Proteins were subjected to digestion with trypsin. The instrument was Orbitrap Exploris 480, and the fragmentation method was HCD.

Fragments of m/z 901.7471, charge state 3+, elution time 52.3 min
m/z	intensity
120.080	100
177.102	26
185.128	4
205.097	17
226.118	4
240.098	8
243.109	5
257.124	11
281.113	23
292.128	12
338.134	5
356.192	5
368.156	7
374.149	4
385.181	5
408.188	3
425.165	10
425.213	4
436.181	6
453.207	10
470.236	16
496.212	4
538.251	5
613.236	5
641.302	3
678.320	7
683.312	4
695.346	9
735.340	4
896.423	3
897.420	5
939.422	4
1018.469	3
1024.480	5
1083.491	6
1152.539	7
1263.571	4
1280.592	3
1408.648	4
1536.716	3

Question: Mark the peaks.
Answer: 120.080 imm(F), 177.102 internal GF-CO, 185.128 b2+, 205.097 internal GF, 226.118 internal PQ, 243.109 internal QN, 257.124 internal QQ, 281.113 y2+, 292.128 internal SGF, 338.134 y3+, 356.192 b4+, 374.149 internal QNM, 385.181 internal QQQ, 425.165 y4+, 453.207 b5-NH3+, 470.236 b5+, 538.251 y5+, 678.320 b7-NH3+, 695.346 b7+, 735.340 b8-NH3+, 896.423 b10+, 1024.480 b11+, 1152.539 b12+, 1263.571 b13-NH3+, 1280.592 b13+, 1408.648 b14+, 1536.716 b15+

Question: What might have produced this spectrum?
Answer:
* LAGNNPQGGSQQQQQQQQNMLSGFD, almost certain, 99%

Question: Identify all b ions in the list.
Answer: b2, b4, b5, b7, b10, b11, b12, b13, b14 and b15.

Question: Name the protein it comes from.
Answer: Cruciferin CRU1 (CRU1, P33525, Brassica napus), residues 231 to 255; it is shared, with other genes numbering 6.

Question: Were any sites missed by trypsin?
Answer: Missed cleavages: none.

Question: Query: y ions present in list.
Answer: y2, y3, y4 and y5.